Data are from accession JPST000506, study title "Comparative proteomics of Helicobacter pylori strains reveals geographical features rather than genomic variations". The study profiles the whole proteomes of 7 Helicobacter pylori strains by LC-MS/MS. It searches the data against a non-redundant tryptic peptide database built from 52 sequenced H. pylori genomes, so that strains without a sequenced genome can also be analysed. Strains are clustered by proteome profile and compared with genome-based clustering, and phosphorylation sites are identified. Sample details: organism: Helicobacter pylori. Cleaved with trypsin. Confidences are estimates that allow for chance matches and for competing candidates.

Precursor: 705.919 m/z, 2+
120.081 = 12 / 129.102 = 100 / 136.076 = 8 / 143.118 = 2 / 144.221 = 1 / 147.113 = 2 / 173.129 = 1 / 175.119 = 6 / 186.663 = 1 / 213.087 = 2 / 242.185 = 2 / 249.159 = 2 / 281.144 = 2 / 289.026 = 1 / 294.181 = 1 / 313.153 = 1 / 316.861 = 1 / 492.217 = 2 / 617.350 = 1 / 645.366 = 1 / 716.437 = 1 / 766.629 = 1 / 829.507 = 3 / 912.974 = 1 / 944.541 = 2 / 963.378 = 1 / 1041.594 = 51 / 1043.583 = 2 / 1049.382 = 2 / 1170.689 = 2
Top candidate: AGIKPDIVLSLER
Conf.: very high
Other possibilities: nothing close
Modifications: none; Elemental formula: C63H111N17O19; Intensity explained: 30%; Bonds covered: 6 of 12
Assigned peaks:
175.119 y_1
617.350 y_5
716.437 y_6
829.507 y_7
944.541 y_8
1041.594 y_9